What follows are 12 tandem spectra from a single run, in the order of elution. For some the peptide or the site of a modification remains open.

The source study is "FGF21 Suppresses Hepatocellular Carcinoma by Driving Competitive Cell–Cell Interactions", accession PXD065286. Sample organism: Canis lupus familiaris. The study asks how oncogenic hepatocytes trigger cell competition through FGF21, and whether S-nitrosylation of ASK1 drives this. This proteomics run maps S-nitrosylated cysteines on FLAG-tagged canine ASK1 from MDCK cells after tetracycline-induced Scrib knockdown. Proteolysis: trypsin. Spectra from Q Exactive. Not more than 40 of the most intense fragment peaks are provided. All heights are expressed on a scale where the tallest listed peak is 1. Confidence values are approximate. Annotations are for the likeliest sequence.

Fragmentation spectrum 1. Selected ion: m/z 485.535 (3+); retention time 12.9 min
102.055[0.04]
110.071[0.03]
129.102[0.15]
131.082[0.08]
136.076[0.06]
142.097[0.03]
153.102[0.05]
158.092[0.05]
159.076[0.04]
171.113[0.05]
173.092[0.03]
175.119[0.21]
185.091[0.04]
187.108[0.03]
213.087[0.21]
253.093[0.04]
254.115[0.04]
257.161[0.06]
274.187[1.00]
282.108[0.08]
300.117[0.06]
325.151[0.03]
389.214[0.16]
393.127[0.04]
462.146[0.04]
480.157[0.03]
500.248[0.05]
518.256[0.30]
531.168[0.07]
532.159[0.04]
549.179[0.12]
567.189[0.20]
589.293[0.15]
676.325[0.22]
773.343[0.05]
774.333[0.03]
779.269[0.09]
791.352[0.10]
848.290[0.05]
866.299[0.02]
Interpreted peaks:
- y2, 274.187
- y4, 518.256
- y6, 676.325
- y1, 175.119
- PD internal, 213.087
- b5, 567.189
- y3, 389.214
- y5, 589.293
- b5-H2O, 549.179
- y7, 791.352
- b7, 779.269
- SPD-H2O internal, 282.108
- SA-CO internal, 131.082
- y2-NH3, 257.161
- SPD internal, 300.117
- y1-NH3, 158.092
- y7-H2O, 773.343
- y4-H2O, 500.248
- b8-H2O, 848.290
- b3, 393.127
- imm. E, 102.055
- b4-H2O, 462.146
- SA internal, 159.076
- SP internal, 185.091
- b4, 480.157
- y7-NH3, 774.333
- b8, 866.299
Interpretation: KC[+45.9877]DSSPDSAEDVR [high, 90%]
Neutral mass: 1453.583 Da

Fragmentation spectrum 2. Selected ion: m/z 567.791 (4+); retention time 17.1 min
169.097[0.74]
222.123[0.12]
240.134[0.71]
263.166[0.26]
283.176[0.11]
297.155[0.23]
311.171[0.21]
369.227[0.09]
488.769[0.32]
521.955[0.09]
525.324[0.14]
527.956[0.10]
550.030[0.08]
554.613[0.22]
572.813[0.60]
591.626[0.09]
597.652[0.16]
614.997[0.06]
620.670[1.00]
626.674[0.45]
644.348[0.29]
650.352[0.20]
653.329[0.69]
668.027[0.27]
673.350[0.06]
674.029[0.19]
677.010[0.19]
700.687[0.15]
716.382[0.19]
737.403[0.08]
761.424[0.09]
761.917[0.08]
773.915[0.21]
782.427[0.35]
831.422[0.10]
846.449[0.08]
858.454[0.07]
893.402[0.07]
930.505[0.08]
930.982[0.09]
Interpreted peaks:
- b2, 169.097
- b3, 240.134
- y18^3, 653.329
- y11^2, 572.813
- y15-H3PO4^2, 782.427
- y9^2, 488.769
- y4^2, 263.166
- PAQ internal, 297.155
- y15^3, 554.613
- b4, 311.171
- y19^3, 677.010
- y20^3, 700.687
- y4, 525.324
- b3-H2O, 222.123
- a4, 283.176
- y15^2, 831.422
- y3, 369.227
- y18-H3PO4^2, 930.505
- y16-H3PO4^2, 846.449
- y21^4, 550.030
- y6, 737.403
Interpretation: APAAPAQPPRS[+79.9663]PAPAAPDRPPR [high, 95%]
PTMs: phosphorylation on S11 | Molecular formula: C96H155N32O30P | Species: Canis lupus | Neutral mass: 2267.135 Da

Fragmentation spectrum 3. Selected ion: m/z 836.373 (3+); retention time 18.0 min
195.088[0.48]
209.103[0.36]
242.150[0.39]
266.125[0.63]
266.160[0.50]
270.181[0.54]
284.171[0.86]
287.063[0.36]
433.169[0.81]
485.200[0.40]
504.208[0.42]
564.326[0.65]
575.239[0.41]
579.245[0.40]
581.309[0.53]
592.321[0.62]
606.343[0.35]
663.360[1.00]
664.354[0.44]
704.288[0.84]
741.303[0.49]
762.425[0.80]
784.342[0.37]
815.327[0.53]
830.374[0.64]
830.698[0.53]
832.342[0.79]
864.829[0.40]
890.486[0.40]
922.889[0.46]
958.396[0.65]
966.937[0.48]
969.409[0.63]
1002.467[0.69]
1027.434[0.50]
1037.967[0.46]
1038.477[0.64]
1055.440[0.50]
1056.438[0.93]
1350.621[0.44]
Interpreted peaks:
- b7, 663.360
- y9, 1056.438
- y2, 284.171
- y6, 704.288
- y3, 433.169
- b8, 762.425
- y7, 832.342
- b19^2, 1002.467
- a6, 564.326
- y17^2, 958.396
- b20^2+i, 1038.477
- prec-H2O^3, 830.374
- HQ internal, 266.125
- y8, 969.409
- b6, 592.321
- b3, 270.181
- prec-NH3^3, 830.698
- y7-NH3, 815.327
- y2-H2O, 266.160
- y19^2, 1055.440
- b18^2, 966.937
- GH internal, 195.088
- b20^2, 1037.967
- y16^2, 922.889
- b13, 1350.621
- y4, 504.208
- y5, 575.239
- y10^2, 579.245
- y8^2, 485.200
- y15-NH3^2, 864.829
- b9, 890.486
- LQ internal, 242.150
- y21^3, 784.342
- HA internal, 209.103
- C[+45.9877]H internal, 287.063
Interpretation: GVLQGHAVQETDDTSHQEAAC[+45.9877]HK [high, 90%]
Species: Bos taurus | Neutral mass: 2506.097 Da

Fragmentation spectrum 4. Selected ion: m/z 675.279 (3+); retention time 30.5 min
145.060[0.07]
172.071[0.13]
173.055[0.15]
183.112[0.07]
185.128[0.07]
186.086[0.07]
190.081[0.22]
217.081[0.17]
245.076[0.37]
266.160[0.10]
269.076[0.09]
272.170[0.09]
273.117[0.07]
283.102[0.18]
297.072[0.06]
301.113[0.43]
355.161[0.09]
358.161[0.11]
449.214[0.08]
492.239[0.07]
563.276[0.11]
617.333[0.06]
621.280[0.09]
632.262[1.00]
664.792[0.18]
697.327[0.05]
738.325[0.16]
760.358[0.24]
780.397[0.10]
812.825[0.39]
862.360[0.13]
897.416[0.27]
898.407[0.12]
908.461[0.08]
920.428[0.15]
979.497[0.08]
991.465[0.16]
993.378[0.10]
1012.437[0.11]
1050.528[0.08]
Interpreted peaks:
- y5, 632.262
- b3, 301.113
- y13^2, 812.825
- y7, 897.416
- y6, 760.358
- b3-H2O, 283.102
- y11^2, 664.792
- y12^2, 738.325
- b2, 173.055
- y14^2, 862.360
- y8, 1012.437
- HK internal, 266.160
- y10^2, 621.280
- y2, 272.170
- C[+45.9877]F-CO internal, 269.076
- y7^2, 449.214
- GQ internal, 186.086
- a3, 273.117
- a2, 145.060
- C[+45.9877]F internal, 297.072
Interpretation: N[+0.9840]GQVC[+45.9877]FSTQDHKPC[+45.9877]NPR [moderate, 80%]; alternatively NGQ[+0.9840]VC[+45.9877]FSTQDHKPC[+45.9877]NPR [very low, 10%]
The site of the modification is ambiguous.
Species: Canis lupus | Neutral mass: 2022.815 Da

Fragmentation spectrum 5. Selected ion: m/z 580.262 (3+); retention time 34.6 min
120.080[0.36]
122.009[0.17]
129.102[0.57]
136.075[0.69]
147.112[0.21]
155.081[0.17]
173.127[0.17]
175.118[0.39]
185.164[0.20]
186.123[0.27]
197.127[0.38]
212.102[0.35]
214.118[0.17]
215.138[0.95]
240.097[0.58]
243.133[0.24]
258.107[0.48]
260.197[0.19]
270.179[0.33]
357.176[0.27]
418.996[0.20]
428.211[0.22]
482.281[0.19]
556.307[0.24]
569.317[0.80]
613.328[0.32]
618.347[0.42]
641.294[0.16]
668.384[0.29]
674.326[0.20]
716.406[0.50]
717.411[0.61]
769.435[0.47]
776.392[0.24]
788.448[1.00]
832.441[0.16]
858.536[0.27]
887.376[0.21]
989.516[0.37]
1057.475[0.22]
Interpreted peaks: none made
Interpretation: unidentified
Neutral mass: 1737.764 Da

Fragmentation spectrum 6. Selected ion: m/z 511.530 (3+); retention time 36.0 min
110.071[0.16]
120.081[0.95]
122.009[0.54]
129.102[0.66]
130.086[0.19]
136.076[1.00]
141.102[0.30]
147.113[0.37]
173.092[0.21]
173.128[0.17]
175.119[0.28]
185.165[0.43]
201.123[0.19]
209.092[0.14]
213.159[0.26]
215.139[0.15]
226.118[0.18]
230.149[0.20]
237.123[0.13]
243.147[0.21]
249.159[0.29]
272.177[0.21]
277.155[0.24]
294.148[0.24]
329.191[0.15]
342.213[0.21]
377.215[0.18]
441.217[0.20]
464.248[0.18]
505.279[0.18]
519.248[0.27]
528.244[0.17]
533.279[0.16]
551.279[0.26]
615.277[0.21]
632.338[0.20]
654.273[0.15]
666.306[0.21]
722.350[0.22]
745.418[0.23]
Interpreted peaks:
- imm. Y, 136.076
- imm. F, 120.081
- y1-H2O, 129.102
- y1, 147.113
- y5-CH4SO, 551.279
- y2, 294.148
- y6-CH4SO, 666.306
- b3, 342.213
- b2, 243.147
- y5, 615.277
- y2-CH4SO, 230.149
- y3, 441.217
- y1-NH3, 130.086
- b4, 505.279
- y4-CH4SO, 464.248
- y3-CH4SO, 377.215
- b2-NH3, 226.118
- y4, 528.244
- b5, 654.273
Interpretation: NKVYC[+45.9877]C[+45.9877]DSSFM[+15.9949]K [high, 90%]
Species: Canis lupus | Neutral mass: 1531.568 Da

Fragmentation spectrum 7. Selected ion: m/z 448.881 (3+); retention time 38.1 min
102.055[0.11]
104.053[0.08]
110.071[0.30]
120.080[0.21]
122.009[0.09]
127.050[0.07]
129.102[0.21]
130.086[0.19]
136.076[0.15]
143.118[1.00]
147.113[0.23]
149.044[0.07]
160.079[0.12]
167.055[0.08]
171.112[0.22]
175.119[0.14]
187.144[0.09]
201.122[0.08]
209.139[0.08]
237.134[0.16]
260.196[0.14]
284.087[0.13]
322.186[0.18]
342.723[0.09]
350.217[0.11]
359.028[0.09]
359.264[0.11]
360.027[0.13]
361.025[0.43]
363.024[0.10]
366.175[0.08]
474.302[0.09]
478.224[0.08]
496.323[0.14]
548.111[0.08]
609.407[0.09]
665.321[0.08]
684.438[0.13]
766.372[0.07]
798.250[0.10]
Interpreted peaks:
- a2, 143.118
- imm. H, 110.071
- y1, 147.113
- b2, 171.112
- y1-H2O, 129.102
- y1-NH3, 130.086
- y2, 260.196
- y4, 496.323
- IHV internal, 350.217
- y3, 359.264
- imm. E, 102.055
- y5, 609.407
- DIH internal, 366.175
Interpretation: AVEGDC[+45.9877]DIHVLK [high, 90%]
Species: Bos taurus | Neutral mass: 1343.621 Da

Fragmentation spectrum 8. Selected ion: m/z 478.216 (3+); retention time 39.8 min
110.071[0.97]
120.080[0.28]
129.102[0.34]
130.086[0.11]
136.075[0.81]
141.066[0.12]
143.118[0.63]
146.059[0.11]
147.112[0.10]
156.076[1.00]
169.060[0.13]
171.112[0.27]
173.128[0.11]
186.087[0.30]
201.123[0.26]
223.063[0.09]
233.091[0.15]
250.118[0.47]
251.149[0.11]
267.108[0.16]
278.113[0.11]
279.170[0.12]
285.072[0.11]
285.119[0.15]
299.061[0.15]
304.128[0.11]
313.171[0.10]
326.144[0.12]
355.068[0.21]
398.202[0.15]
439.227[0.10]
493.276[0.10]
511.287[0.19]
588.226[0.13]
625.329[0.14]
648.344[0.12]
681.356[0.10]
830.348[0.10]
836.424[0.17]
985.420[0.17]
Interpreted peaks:
- y1, 156.076
- imm. H, 110.071
- imm. Y, 136.075
- a2, 143.118
- NY-CO internal, 250.118
- AN internal, 186.087
- b2, 171.112
- y4, 511.287
- y7, 836.424
- y8, 985.420
- y2-H2O, 267.108
- y3, 398.202
- y2, 285.119
- STH internal, 326.144
- y5, 648.344
- HL internal, 251.149
- NY internal, 278.113
- STHL internal, 439.227
- y4-H2O, 493.276
Interpretation: VANYC[+45.9877]STHLLEH [high, 90%]
Species: Canis lupus | Neutral mass: 1431.626 Da

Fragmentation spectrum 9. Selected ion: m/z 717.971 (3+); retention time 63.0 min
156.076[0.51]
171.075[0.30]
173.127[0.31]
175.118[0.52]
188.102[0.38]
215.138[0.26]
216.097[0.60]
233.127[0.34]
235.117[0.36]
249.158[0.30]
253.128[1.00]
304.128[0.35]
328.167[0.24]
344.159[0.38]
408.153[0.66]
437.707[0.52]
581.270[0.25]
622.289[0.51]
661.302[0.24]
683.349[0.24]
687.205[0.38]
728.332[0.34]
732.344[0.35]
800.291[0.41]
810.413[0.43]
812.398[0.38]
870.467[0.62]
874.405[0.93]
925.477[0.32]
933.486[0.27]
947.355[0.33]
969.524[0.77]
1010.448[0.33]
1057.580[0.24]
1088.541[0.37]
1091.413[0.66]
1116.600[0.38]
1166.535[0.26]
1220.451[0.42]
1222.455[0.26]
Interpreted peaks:
- y2, 253.128
- y7, 874.405
- b2, 216.097
- y7^2, 437.707
- PYM[+15.9949]IT internal, 622.289
- y1, 156.076
- y7-CH4SO, 810.413
- a2, 188.102
- y2-H2O, 235.117
Interpretation: NTMC[+45.9877]TGNYTFVPYM[+15.9949]ITPH [low, 60%]; alternatively something unlisted [low, 40%]
Neutral mass: 2150.891 Da

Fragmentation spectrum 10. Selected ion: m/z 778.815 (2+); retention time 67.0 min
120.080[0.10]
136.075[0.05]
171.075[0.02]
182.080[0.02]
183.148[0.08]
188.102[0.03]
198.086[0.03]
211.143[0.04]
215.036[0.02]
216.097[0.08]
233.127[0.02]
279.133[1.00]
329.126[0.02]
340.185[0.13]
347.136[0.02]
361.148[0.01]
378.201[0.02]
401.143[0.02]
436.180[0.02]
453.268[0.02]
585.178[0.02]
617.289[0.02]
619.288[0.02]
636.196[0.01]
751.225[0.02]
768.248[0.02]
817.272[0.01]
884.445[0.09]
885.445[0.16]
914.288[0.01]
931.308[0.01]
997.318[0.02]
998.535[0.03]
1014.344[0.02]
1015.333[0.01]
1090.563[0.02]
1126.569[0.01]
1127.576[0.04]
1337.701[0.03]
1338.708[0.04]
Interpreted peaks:
- y2, 279.133
- imm. F, 120.080
- b2, 216.097
- imm. Y, 136.075
- a2, 188.102
- b2-H2O, 198.086
- b3, 347.136
- y1, 182.080
- b7-NH3, 751.225
- y3, 378.201
- b3-H2O, 329.126
- b9-H2O, 1014.344
- TGNY internal, 436.180
- b7, 768.248
- b8-NH3, 914.288
- b6-H2O, 636.196
- b8, 931.308
- b9-NH3, 1015.333
Interpretation: NTMC[+45.9877]TGNYTFVPY [high, 90%]
Species: Canis lupus | Neutral mass: 1555.615 Da

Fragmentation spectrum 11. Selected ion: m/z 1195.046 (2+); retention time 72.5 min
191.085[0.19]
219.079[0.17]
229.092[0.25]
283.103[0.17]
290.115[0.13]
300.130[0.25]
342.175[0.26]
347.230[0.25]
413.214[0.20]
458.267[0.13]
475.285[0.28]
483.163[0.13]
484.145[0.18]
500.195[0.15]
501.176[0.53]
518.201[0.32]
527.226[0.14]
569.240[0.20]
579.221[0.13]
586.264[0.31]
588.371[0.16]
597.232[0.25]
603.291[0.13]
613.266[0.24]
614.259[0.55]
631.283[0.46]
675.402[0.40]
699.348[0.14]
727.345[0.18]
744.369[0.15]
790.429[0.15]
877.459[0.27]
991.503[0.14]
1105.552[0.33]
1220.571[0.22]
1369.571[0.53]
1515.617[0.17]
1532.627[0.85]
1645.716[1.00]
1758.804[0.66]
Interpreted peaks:
- y14, 1645.716
- y13, 1532.627
- y15, 1758.804
- b6-NH3, 614.259
- b5-NH3, 501.176
- y12, 1369.571
- b6, 631.283
- y6, 675.402
- y10, 1105.552
- b5, 518.201
- y4, 475.285
- y8, 877.459
- NNI internal, 342.175
- y3, 347.230
- NN internal, 229.092
- ANN internal, 300.130
- y11, 1220.571
- ANNI internal, 413.214
- a2, 191.085
- b7-NH3, 727.345
- y13-NH3, 1515.617
- b2, 219.079
- y5, 588.371
- b5-H2O, 500.195
- y7, 790.429
- b7, 744.369
- y9, 991.503
- a6, 603.291
- b3, 290.115
Interpretation: SMANNIILYC[+45.9877]DNNSDSLQSLK [high, 90%]
Species: Canis lupus | Neutral mass: 2388.077 Da

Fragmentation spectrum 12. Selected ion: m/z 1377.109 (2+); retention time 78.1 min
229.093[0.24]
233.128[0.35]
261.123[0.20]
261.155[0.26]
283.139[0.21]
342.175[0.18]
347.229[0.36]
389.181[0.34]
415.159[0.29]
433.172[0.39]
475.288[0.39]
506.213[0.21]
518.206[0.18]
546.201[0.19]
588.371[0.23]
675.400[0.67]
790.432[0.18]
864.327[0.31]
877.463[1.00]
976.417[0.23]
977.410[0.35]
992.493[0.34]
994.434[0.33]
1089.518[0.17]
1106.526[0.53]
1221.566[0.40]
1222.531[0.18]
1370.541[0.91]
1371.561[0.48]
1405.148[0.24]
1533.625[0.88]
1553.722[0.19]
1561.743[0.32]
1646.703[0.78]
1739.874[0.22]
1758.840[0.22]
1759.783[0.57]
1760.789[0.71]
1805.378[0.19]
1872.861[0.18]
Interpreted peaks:
- y8, 877.463
- y12, 1370.541
- y13, 1533.625
- y14, 1646.703
- y15+i, 1760.789
- y6, 675.400
- y15, 1759.783
- y10, 1106.526
- y11, 1221.566
- b4-H2O, 433.172
- y4, 475.288
- y3, 347.229
- b9-NH3, 977.410
- y9, 992.493
- b9, 994.434
- b8-NH3, 864.327
- NN internal, 229.093
- y5, 588.371
- b9-H2O, 976.417
- NNI internal, 342.175
- y7, 790.432
- y16, 1872.861
- b10-H2O, 1089.518
Interpretation: ESFSMANNIILYC[+45.9877]DNN[+0.9840]SDSLQSLK [high, 85%]; alternatively something unlisted [very low, 15%]
Species: Canis lupus | Neutral mass: 2752.203 Da